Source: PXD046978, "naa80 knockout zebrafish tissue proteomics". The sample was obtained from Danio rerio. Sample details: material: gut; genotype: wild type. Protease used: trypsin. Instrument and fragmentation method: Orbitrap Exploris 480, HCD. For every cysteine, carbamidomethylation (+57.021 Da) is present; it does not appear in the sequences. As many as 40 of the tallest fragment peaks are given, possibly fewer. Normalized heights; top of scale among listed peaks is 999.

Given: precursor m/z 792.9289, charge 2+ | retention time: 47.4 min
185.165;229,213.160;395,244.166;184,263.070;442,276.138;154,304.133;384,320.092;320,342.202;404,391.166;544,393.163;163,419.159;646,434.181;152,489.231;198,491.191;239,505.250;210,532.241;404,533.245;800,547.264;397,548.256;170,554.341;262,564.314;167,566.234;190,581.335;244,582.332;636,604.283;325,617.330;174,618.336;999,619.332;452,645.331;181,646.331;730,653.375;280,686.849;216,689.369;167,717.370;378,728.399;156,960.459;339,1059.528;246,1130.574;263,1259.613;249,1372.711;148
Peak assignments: 244.166 (y2+ +PK), 960.459 (y8+), 1059.528 (y9+ +V), 1130.574 (y10+ +A), 1259.613 (y11+ +E), 1372.711 (y12+ +L), 686.849 (y12++), 213.160 (b2+ +VL), 185.165 (a2+)
Top hit: VLLEAVEKDETNPK
Conf.: fairly confident, 90%
Other candidates: n/a
Molecular formula: C69H117N17O25
Theoretical neutral mass: 1583.8407 Da
Precursor error: +1.6 ppm
Explained intensity: 17%
Backbone bonds with an ion: 6 of 13
From protein: Pre-mRNA-processing factor 39 (prpf39, Q1JPZ7)
Position in protein: 590-603
Observed mass: 1583.843 Da
Order not fixed by the main ion series: V1-L2, E7-N12, P13-K14